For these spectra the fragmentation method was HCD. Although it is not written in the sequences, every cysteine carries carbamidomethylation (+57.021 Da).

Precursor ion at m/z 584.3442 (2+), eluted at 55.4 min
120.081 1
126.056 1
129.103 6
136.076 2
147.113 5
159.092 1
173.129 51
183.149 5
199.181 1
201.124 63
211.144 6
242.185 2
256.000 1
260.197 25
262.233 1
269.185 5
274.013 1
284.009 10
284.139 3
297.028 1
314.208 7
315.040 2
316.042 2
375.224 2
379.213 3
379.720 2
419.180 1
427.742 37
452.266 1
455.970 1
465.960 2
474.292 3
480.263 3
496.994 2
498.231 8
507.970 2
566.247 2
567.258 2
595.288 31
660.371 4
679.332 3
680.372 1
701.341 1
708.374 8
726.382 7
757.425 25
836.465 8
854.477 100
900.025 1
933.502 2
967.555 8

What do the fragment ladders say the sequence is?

A precursor at m/z 584.3442 with charge 2+ means a neutral mass of 1166.674 Da.

The y ions, taken from the C-terminus, build up from water plus a proton (19.018):
y1 147.113: +128.095 = K
y2 260.197: +113.084 = L/I
y3 375.224: +115.027 = D
y4 474.292: +99.068 = V
y5 660.371: +186.079 = W
y6 757.425: +97.054 = P
y7 854.477: +97.052 = P
y8 967.555: +113.078 = L/I
From the last y ion to the intact peptide (MH+): 200.13 = a gap (could be L/I + S, or T + V, in either order)

Start at 1.007 (a proton) and follow the b series from the N-terminus:
b2 201.124: +200.117 = a gap (could be L/I + S, or T + V, in either order)
b3 314.208: +113.084 = L/I

These singly charged ions give only part of the sequence: [gap 200.117]LPPWVDLK. Leu and Ile weigh the same, so both are written L.

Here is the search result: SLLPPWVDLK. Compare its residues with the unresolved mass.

- SL: calculated 200.116, observed 200.117
Peptide mass: 1166.670 Da (calculated).

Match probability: 99%
Interpreted peaks: 854.48 = y7 | 201.12 = b2 | 173.13 = a2 | 427.74 = y7++ | 595.29 = internal-PPWVD | 757.43 = y6 | 260.20 = y2 | 498.23 = internal-PWVD | 708.37 = internal-PPWVDL | 967.56 = y8 | 836.47 = y7-H2O | 314.21 = b3 | 129.10 = y1-H2O | 211.14 = internal-LP | 147.11 = y1 | 183.15 = internal-LP-CO | 660.37 = y5 | 284.14 = internal-PW | 480.26 = internal-PPWV | 379.21 = y6++ | 474.29 = y4 | 375.22 = y3 | 242.19 = y2-H2O | 159.09 = imm(W)